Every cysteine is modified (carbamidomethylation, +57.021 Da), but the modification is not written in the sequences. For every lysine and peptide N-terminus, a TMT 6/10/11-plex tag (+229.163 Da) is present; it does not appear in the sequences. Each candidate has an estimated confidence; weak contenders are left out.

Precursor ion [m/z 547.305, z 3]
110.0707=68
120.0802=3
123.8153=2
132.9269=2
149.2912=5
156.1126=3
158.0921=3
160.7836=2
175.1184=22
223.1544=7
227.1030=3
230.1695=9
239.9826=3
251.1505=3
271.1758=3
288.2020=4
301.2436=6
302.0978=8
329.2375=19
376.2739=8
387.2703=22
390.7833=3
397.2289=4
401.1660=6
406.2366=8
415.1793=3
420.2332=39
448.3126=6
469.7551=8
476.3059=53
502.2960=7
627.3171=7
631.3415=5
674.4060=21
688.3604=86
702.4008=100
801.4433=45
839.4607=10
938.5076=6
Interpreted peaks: immonium H = 110.0707, immonium F = 120.0802, y1-NH3 = 158.0921, y1 = 175.1184, HI-CO internal = 223.1544, PE internal = 227.1030, cleaved tag = 230.1695, HI internal = 251.1505, y2-NH3 = 271.1758, y2 = 288.2020, a1 = 301.2436, GED internal = 302.0978, b1 = 329.2375, y3 = 387.2703, GEDV internal = 401.1660, IGED internal = 415.1793, b5(2+) = 420.2332, a2 = 448.3126, y8(2+) = 469.7551, b2 = 476.3059, y4 = 502.2960, b9(2+) = 627.3171, y5 = 631.3415, a4 = 674.4060, y6 = 688.3604, b4 = 702.4008, y7 = 801.4433, b5 = 839.4607, y8 = 938.5076
Suggested sequence: VFPEHIGEDVLR
Est. probability: 0.99
Other candidates: none found
Modifications: only the fixed ones
Chemical formula: C72[13C]4H119N18[15N]O21
Calculated mass: 1638.8932 Da
Matched intensity: 94%
Bonds covered: 10 of 11
Stretches of unproven order: P3-E4

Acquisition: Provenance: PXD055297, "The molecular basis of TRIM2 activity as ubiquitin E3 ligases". The study's record names Homo sapiens and Mus musculus. The sample: method: TMT isobaric labelling, high pH reversed-phase fractionation, nanoLC-MS/MS DDA; fraction: fraction 10. Peptides were generated by digestion with trypsin. Frag. method: HCD.